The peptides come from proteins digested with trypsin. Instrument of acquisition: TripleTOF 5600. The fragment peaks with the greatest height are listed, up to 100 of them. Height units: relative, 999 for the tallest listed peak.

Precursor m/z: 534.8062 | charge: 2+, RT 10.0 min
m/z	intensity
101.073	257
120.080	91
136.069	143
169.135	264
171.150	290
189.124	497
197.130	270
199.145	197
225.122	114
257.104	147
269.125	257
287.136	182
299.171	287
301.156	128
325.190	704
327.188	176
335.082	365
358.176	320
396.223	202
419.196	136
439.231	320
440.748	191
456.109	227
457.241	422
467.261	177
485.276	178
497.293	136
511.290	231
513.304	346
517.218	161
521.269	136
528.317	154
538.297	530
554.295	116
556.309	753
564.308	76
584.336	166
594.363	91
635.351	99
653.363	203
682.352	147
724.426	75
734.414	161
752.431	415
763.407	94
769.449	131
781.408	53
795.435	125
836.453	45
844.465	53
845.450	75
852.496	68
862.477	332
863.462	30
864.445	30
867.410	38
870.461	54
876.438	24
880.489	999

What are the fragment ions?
{"189.124": "y2+ +LG", "513.304": "y5+ +PVQ", "584.336": "y6+ +A", "870.461": "y9+ +GTQ", "199.145": "b2+ +VV", "485.276": "b5+ +GTQ", "556.309": "b6+ +A", "653.363": "b7+ +P", "752.431": "b8+ +V", "880.489": "b9+ +Q", "299.171": "y3-H2O+", "795.435": "y8-H2O+", "467.261": "b5-H2O+", "538.297": "b6-H2O+", "635.351": "b7-H2O+", "734.414": "b8-H2O+", "862.477": "b9-H2O+", "863.462": "b9-NH3+", "171.150": "a2+", "528.317": "a6+", "852.496": "a9+", "169.135": "int(PV-CO)", "197.130": "int(PV)", "269.125": "int(GTQ-H2O)", "287.136": "int(GTQ)", "325.190": "int(PVQ)", "396.223": "int(QAPV)"}

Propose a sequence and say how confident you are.
VVGTQAPVQLG (0.99)